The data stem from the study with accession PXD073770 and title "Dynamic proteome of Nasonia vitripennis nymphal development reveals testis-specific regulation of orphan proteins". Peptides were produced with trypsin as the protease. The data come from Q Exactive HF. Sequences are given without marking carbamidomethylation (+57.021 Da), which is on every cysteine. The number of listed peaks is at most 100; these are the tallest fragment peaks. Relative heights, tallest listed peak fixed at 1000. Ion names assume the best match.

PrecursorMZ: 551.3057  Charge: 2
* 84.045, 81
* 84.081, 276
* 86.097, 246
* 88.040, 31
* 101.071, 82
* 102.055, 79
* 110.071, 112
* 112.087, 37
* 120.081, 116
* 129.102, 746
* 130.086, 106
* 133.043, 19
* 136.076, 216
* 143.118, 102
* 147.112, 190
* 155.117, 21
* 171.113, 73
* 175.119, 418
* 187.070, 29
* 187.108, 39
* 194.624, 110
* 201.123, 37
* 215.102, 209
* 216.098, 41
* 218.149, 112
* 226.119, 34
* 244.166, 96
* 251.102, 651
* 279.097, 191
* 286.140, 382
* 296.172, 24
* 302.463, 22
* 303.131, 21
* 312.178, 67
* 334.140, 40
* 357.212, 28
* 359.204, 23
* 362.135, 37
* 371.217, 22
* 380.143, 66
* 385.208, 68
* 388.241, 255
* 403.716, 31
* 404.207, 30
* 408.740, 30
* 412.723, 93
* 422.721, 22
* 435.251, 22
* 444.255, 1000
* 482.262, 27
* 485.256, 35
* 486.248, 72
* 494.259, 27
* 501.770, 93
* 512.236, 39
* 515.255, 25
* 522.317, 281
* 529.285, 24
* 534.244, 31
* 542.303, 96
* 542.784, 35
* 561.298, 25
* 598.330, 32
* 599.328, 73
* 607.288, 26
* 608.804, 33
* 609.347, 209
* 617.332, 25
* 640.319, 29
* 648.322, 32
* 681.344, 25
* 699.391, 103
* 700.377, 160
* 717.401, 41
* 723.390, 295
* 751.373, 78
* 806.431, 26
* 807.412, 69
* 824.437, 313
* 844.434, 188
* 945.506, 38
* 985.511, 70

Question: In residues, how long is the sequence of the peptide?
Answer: The peptide has 10 residues.

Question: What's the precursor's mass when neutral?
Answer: Multiplying (m/z − 1.00728) by 2 gives a neutral mass of 1100.597 Da.

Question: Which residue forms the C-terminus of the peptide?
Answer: R = arginine.

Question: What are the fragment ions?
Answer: {"y1+": 175.119, "y3+": 388.241, "y6+": 717.401, "y6++": 359.204, "y7++": 408.740, "y8++": 444.255, "y9++": 501.770, "b2+": 215.102, "b3+": 286.140, "b4+": 385.208, "y3-NH3+": 371.217, "y4-H2O+": 485.256, "y5-NH3+": 599.328, "y6-H2O+": 699.391, "y6-NH3+": 700.377, "y8-H2O++": 435.251, "y9-NH3+": 985.511, "a2+": 187.108, "a4+": 357.212, "precursor-H2O++": 542.303, "imm. L/I": 86.097, "imm. D": 88.040, "imm. R-NH3": 112.087}

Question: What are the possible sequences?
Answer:
1. VDAVTLDGRR [99%]
Another precursor seems to contribute: DYTNSPLHR (2+, m/z 551.77): b2+ 279.097, y2+ 312.178, b3+ 380.143, y4+ 522.317, y5+ 609.347, y6+ 723.390, y7+ 824.437